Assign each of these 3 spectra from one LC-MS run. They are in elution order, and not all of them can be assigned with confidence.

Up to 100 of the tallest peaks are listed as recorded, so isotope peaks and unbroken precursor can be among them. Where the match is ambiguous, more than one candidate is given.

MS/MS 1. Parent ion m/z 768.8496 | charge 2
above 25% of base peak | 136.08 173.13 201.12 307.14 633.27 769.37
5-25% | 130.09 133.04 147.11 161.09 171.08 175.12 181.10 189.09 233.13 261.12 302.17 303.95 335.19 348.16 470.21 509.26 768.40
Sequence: unidentified
Precursor neutral mass: 1535.685 Da

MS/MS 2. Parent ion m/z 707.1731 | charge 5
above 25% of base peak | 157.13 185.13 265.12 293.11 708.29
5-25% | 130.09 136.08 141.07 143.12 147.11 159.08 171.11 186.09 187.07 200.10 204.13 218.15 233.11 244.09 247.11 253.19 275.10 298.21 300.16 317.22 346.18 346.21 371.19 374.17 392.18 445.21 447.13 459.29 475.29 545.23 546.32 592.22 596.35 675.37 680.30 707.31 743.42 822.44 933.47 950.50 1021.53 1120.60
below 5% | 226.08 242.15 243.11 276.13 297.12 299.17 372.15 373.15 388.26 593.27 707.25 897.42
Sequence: unknown
Precursor neutral mass: 3530.829 Da

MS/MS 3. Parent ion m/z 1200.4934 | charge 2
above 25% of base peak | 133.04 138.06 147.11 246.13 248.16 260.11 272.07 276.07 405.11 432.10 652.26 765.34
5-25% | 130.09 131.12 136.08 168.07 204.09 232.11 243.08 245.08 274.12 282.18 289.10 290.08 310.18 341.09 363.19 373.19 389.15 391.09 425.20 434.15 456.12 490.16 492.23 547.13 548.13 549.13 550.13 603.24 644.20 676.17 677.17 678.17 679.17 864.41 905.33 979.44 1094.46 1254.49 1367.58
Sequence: unidentified
Precursor neutral mass: 2398.972 Da

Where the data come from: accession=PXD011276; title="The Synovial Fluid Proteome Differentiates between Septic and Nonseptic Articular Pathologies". Sampled organism(s): Equus caballus. Experimental condition: material: synovial fluid; health: osteoarthritis; extract: ProteoMiner low-abundance protein enrichment, on-bead tryptic digest. Protease used: trypsin. Analysis was carried out on Q Exactive.